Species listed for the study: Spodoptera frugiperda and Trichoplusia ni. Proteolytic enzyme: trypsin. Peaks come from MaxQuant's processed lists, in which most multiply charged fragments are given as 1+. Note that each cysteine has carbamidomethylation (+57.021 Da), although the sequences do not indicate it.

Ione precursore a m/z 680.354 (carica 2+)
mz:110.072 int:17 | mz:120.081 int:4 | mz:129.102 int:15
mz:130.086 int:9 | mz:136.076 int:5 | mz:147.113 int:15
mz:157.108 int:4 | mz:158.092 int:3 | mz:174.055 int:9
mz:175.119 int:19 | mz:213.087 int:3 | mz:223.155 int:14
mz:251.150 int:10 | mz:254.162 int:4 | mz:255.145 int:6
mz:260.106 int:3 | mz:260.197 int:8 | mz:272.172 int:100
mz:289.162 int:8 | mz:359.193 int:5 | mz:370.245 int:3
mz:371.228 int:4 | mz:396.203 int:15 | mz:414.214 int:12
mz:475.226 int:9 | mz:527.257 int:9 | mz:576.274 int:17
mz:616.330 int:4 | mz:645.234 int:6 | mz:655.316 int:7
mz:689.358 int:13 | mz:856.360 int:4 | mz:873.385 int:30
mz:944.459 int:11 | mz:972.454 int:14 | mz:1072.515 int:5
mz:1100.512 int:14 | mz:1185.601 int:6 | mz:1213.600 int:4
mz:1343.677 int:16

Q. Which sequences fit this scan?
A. RPSADQW[Dioxidation]VQLK
Est. probability: 0.90
Alternative assignments: none close

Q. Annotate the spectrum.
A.
ion	m/z
y1-H2O	129.102
y1-NH3	130.086
y1	147.113
b2	254.162
y2	260.197
y3-H2O	370.245
y3-NH3	371.228
b5	527.257
b6	655.316
b7-NH3	856.360
b7	873.385
a8	944.459
b8	972.454
a9	1072.515
b9	1100.512
a10	1185.601
b10	1213.600

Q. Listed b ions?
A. b2, b5, b6, b7, b8, b9 and b10.

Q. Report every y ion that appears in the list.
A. y1 and y2.

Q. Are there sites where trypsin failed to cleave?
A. None were missed.